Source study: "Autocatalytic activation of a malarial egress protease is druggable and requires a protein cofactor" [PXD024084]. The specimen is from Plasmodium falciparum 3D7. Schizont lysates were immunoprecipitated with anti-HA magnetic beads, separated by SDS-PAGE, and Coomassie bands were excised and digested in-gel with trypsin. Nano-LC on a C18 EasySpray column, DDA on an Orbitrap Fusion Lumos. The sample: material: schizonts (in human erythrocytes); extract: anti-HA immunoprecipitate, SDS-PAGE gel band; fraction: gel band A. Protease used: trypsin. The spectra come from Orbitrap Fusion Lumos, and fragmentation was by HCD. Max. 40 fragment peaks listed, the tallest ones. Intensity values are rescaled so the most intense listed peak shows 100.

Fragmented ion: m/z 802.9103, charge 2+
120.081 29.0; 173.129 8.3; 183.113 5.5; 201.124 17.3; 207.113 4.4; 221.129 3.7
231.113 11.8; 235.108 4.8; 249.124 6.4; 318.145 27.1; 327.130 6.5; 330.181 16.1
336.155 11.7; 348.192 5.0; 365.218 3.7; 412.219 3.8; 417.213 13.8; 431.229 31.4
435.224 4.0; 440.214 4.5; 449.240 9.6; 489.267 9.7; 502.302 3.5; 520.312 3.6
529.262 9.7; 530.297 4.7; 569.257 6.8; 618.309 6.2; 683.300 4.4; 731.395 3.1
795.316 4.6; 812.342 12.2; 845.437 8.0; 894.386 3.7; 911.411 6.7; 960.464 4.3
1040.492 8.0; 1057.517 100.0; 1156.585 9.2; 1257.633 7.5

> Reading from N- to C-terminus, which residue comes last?
Residue: lysine (K).

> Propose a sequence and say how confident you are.
- ISFTVPDNLENEVK 99%

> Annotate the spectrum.
- 120.081: imm(F)
- 173.129: a_2
- 183.113: b_2-H2O
- 201.124: b_2
- 207.113: internal SF-CO
- 221.129: internal FT-CO
- 231.113: internal FT-H2O
- 235.108: internal SF
- 249.124: internal FT
- 318.145: internal SFT-H2O
- 327.130: internal PDN
- 330.181: b_3-H2O
- 336.155: internal SFT
- 348.192: b_3
- 431.229: b_4-H2O
- 435.224: internal SFTV
- 440.214: internal PDNL
- 449.240: b_4
- 489.267: y_4
- 529.262: y_9(2+)
- 530.297: b_5-H2O
- 569.257: internal PDNLE
- 618.309: y_5
- 683.300: internal PDNLEN
- 731.395: y_6
- 845.437: y_7
- 960.464: y_8
- 1040.492: y_9-NH3
- 1057.517: y_9
- 1156.585: y_10
- 1257.633: y_11

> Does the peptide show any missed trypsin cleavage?
No missed sites.

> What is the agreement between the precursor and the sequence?
m/z calculated: 802.9120. Resulting error: -2.1 ppm.